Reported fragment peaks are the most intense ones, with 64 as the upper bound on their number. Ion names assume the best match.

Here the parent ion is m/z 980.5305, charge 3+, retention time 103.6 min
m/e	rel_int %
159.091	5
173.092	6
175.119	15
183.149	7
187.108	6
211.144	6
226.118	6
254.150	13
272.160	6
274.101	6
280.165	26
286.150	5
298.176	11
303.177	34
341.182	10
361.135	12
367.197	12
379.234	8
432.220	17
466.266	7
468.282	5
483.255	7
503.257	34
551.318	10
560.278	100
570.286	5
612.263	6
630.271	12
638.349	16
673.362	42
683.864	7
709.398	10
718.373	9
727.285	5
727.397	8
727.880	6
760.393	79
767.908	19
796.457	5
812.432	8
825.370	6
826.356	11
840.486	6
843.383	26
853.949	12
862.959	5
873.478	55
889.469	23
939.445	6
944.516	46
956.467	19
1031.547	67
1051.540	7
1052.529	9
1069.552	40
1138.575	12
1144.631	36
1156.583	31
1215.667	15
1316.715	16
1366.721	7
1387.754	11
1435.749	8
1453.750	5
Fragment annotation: int. TA 173.09 | y(1) 175.12 | int. PL-CO 183.15 | int. SV 187.11 | int. PL 211.14 | int. VAT-H2O 254.15 | int. VAT 272.16 | b(3) 274.10 | int. LSP-H2O 280.17 | y(2)-NH3 286.15 | int. LSP 298.18 | y(2) 303.18 | b(4) 361.14 | y(3) 432.22 | int. PLSVA 468.28 | int. PTANV 483.26 | y(4) 503.26 | y(5) 560.28 | b(7)-H2O 612.26 | b(7) 630.27 | y(6) 673.36 | b(8)-NH3 727.29 | y(7) 760.39 | b(9)-H2O 825.37 | b(9)-NH3 826.36 | b(9) 843.38 | y(8) 873.48 | b(10)-NH3 939.45 | y(9) 944.52 | b(10) 956.47 | y(10) 1031.55 | b(11)-H2O 1051.54 | b(11)-NH3 1052.53 | b(11) 1069.55 | b(12)-H2O 1138.58 | y(11) 1144.63 | b(12) 1156.58 | y(12) 1215.67 | y(13) 1316.72 | b(14) 1366.72 | y(14) 1387.75 | b(15)-H2O 1435.75 | b(15) 1453.75
Proposed peptide: SGESPTANVLLSPLSVATALSALSLGAEQR (99%)
Chemical formula: C126H215N35O45 | Precursor error: +2.9 ppm | Intensity explained: 82% | Backbone bonds with an ion: 23 of 29 | From protein: Pigment epithelium-derived factor (SERPINF1, Q95121) | Location: 68-97 | Organism: Bos taurus | Precursor neutral mass: 2938.570 Da | Order not shown by the fragments: S1-E3, P5-A7, N8-V9, P13-L14

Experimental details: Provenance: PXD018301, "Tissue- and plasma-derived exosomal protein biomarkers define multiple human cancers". The study's record names Homo sapiens and Mus musculus. Conditions of this sample: strain: 4T1 (breast cancer cell line); material: exosomes from cell culture supernatant; extract: sequential ultracentrifugation, tryptic digest. The protease used was trypsin. Peptide fragmentation: HCD.